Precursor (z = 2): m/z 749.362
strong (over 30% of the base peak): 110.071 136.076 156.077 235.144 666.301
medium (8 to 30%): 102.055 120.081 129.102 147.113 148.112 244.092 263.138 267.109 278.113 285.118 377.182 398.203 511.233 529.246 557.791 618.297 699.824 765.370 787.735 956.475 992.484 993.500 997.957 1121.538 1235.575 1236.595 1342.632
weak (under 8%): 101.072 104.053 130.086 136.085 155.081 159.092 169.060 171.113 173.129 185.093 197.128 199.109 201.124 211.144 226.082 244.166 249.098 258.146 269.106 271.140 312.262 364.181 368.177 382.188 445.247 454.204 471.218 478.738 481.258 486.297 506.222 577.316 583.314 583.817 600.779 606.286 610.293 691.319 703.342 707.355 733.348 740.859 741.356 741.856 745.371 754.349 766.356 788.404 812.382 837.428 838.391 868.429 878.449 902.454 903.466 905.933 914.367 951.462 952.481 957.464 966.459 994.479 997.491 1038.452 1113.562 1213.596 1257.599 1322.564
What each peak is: y1 at 156.08, imm(Y) at 136.08, a2 at 235.14, imm(H) at 110.07, y5 at 666.30, b2 at 263.14, y6 at 765.37, y10²⁺ at 618.30, y4 at 529.25, y11²⁺ at 699.82, y2-H2O at 267.11, y10 at 1235.58, internal NE at 244.09, internal YN at 278.11, y2 at 285.12, y8 at 992.48, b3 at 377.18, y4-H2O at 511.23, imm(E) at 102.06, y9 at 1121.54, b11 at 1342.63, y3 at 398.20, internal NENL at 471.22, internal NE-H2O at 226.08, y7 at 878.45, b8-H2O at 951.46, imm(M) at 104.05, internal LVHM at 481.26, b10 at 1213.60, internal HMI at 382.19, y11-NH3²⁺ at 691.32, b6 at 733.35, internal HM at 269.11, b4 at 506.22
Putative peptide: VYNENLVHMIEH (0.99)
Calculated mass: 1496.7082 Da | Organism: Homo sapiens | Neutral mass: 1496.709 Da

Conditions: Species: Homo sapiens. The sample: method: Q Exactive, LC-MS/MS. Which fragmentation method? HCD.